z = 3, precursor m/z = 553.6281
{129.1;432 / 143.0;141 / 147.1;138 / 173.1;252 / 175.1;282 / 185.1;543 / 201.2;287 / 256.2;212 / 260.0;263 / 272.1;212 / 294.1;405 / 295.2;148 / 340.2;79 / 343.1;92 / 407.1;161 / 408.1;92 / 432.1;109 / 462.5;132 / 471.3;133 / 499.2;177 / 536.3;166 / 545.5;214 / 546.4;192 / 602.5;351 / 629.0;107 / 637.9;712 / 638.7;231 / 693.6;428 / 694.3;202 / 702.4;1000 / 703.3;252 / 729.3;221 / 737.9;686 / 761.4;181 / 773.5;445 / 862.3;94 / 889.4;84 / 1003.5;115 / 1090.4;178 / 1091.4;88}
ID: [Acetyl]-AAAEALSNKELSREK (confident, 99%)
Chemical formula: C69H119N21O26; Theoretical neutral mass: 1657.8635 Da; Error: -0.6 ppm; Intensity explained: 57%; Bond coverage: 11 of 14; Protein match: Eukaryotic translation initiation factor 4E type 1B (XELAEV_18021360mg, A0A974HRS2); Protein positions: 2-16; Organism: Xenopus laevis; Neutral mass: 1657.862 Da; Residues the ladder does not order: E10-S12, R13-E14
Interpreted peaks:
y1: 147.1
y3: 432.1
y6: 761.4
y7: 889.4
y8: 1003.5
y9: 1090.4
y10²⁺: 602.5
y11²⁺: 637.9
y12²⁺: 702.4
y13²⁺: 737.9
y14²⁺: 773.5
b2: 185.1
b3: 256.2
y1-H2O: 129.1
y11-H2O²⁺: 629.0
y12-H2O²⁺: 693.6
y9 iso1: 1091.4

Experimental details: Sample origin: Xenopus laevis. Conditions of this sample: material: egg extract; extract: biotinylated H3.3 N-terminal tail peptide pull-down, streptavidin beads. Protein cleavage by trypsin. Recorded with HCD fragmentation (instrument: Orbitrap Fusion). Low-resolution MS/MS; allow 0.5 m/z on fragment masses.